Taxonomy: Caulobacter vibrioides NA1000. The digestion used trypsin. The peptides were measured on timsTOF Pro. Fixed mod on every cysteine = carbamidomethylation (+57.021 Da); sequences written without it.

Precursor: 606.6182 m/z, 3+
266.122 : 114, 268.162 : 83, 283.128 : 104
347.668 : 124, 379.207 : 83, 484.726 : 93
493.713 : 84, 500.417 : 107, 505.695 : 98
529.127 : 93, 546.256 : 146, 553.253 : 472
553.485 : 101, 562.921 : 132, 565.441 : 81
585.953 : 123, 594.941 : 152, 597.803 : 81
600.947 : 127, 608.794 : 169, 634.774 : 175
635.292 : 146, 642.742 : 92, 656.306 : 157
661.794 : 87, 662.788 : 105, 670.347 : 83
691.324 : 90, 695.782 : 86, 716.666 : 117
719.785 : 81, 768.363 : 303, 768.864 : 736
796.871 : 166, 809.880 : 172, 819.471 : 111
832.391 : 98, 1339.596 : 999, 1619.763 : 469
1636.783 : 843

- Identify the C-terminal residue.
  The residue is tyrosine (Y).

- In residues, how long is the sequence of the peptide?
  It has 16 residues.

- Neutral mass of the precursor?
  Mass (neutral) 1816.833 Da, computed as (m/z − 1.00728) × 3.

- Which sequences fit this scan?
  HQITDTTNGHYAPVTY
Probability: 0.99

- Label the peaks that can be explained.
  266.12 (b2) | 268.16 (internal APV) | 283.13 (y2) | 379.21 (b3) | 484.73 (b9^2) | 553.25 (b10^2) | 600.95 (parent-NH3^3) | 634.77 (b11^2) | 661.79 (b12-NH3^2) | 768.36 (b14^2) | 809.88 (b15-H2O^2) | 832.39 (y7-H2O) | 1339.60 (b12) | 1619.76 (b15-NH3) | 1636.78 (b15)